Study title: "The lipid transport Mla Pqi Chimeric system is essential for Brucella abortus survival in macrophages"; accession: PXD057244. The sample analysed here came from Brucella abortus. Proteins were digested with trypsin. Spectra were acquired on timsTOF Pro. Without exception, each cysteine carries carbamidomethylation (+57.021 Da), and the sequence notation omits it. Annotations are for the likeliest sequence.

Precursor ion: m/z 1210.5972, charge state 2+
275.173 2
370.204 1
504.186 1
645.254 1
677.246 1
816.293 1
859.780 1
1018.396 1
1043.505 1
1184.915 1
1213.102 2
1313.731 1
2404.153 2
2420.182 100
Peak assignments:
y(3) +GAK 275.173
y(13) 1313.731
b(5) 504.186
b(9)-H2O 816.293
b(11)-H2O 1018.396
precursor 2420.182
Matches:
1. TN(deam)DTAGDGTTTATVLGQAIVQEGAK (0.55)
Measured neutral mass: 2419.180 Da